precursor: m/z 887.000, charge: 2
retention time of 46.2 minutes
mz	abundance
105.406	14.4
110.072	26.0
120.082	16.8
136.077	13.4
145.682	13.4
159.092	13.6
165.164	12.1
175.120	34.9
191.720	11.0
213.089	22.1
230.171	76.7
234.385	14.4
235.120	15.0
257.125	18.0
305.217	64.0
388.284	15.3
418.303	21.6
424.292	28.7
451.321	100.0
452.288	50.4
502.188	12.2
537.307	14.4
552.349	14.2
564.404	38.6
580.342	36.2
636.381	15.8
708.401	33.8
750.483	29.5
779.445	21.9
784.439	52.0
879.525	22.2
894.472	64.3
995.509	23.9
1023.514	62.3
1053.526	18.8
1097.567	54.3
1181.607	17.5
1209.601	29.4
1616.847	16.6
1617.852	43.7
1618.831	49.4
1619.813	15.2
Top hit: [TMTpro]-FQQADEWLK[TMTpro] [secure, 99%]
Formula: C70[13C]14H127N15[15N]4O22; Share of listed intensity explained: 53%; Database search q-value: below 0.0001; Measured neutral mass: 1771.985 Da
Annotation: {"120.082": "imm F", "159.092": "imm W", "257.125": "int(QQ)", "305.217": "tag ion", "424.292": "a1", "451.321": "y1", "452.288": "b1", "552.349": "a2", "564.404": "y2", "580.342": "b2", "708.401": "b3", "750.483": "y3", "779.445": "b4", "879.525": "y4", "894.472": "b5", "995.509": "a6", "1023.514": "b6", "1209.601": "b7"}

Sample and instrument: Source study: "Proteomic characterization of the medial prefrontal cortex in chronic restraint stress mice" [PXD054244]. The sample was sourced from Mus musculus. Sample conditions: material: medial prefrontal cortex. Protein cleavage by trypsin. Instrument for these spectra: Orbitrap Fusion Lumos.